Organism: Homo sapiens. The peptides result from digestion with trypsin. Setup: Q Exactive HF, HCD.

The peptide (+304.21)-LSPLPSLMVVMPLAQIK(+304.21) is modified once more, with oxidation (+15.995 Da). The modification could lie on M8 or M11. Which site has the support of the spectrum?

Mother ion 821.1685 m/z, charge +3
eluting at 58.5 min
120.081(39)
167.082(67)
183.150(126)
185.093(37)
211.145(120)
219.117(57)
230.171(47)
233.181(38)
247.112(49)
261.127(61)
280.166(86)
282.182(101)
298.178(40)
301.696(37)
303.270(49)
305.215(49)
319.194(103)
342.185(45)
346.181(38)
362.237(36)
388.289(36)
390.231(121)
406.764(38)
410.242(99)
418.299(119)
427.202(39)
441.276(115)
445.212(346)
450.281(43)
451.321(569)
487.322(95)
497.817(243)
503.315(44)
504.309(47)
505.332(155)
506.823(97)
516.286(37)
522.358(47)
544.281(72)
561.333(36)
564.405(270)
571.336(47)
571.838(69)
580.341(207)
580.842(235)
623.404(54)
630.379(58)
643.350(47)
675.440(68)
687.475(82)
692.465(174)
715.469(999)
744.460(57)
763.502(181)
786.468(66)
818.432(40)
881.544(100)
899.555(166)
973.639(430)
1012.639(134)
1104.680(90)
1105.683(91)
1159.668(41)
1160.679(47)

M8 accounts for y7 at 1104.680 and b8 at 1159.668, which M11 cannot do. The modification sits at M8, so the peptide is (+304.21)-LSPLPSLM(+15.99)VVMPLAQIK(+304.21).

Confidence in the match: 0.99
Explained peaks: 451.32 [y1], 564.41 [y2], 692.47 [y3], 763.50 [y4], 973.64 [y6], 487.32 [y6^2], 1104.68 [y7], 418.30 [b1], 505.33 [b2], 715.47 [b4], 899.56 [b6], 1012.64 [b7], 1159.67 [b8], 675.44 [y3-NH3], 881.54 [b6-H2O], 687.48 [a4], 167.08 [int SP-H2O], 183.15 [int PL-CO], 185.09 [int SP], 211.15 [int PL], 219.12 [int M(+15.99)V-CO], 247.11 [int M(+15.99)V], 261.13 [int LM(+15.99)], 280.17 [int SPL-H2O], 282.18 [int PLA], 298.18 [int SPL], 342.19 [int MPL], 346.18 [int M(+15.99)VV], 410.24 [int PLAQ], 445.21 [int PSLM(+15.99)], 544.28 [int PSLM(+15.99)V], 643.35 [int PSLM(+15.99)VV], 305.22 [cleaved tag], 1105.68 [y7 M+1], 1160.68 [b8 M+1]